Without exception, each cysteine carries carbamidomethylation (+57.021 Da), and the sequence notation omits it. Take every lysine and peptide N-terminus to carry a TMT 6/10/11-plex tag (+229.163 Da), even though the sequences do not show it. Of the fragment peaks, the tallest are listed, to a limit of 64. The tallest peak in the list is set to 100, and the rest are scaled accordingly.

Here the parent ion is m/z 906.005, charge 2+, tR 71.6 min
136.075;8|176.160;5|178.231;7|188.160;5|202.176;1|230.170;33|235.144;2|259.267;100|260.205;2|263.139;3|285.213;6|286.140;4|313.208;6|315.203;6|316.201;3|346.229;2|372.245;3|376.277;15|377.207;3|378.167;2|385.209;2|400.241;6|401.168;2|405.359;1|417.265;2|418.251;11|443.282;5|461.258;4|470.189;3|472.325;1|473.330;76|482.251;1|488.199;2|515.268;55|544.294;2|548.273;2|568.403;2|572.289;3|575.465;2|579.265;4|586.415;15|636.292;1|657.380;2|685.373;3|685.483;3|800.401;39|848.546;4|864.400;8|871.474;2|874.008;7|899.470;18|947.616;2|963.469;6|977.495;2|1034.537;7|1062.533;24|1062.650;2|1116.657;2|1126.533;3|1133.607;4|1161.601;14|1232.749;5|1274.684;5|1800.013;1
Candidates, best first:
- M[+15.9949]SN[+0.9840]GLDVYVLPK (98%)
Modified residues: oxidation on M1 and deamidation on N3
Monoisotopic mass: 1809.9952 Da
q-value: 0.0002
Organism: Bacillus subtilis
Stretches of unproven order: S2-N3
Peaks accounted for:
473.330,y2
515.268,b3-CH4SO
800.401,b6-CH4SO
230.170,tag ion
1062.533,b8-CH4SO
899.470,b7-CH4SO
586.415,y3
376.277,y1
1161.601,b9-CH4SO
864.400,b6
136.075,imm. Y
874.008,precursor-CH4SO²⁺
400.241,b2-CH4SO
963.469,b7
1274.684,b10-CH4SO
1232.749,y9
579.265,b3
848.546,y5
286.140,internal-N[+0.9840]GL
572.289,b4-CH4SO
1126.533,b8
685.373,b5-CH4SO
377.207,b1
685.483,y4
385.209,internal-GLDV
947.616,y6
378.167,internal-DVY
1062.650,y7
401.168,internal-N[+0.9840]GLD
568.403,y3-H2O
636.292,b4

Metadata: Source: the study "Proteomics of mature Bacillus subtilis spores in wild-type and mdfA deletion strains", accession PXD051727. Derived from Bacillus subtilis PY79. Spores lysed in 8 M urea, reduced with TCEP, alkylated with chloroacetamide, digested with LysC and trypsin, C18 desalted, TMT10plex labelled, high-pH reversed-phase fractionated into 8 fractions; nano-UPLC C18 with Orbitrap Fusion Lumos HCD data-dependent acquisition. Recorded for this sample: strain: PY79; material: mature spores; extract: high pH reversed-phase peptide fraction; fraction: 4. Cleavage enzyme: trypsin.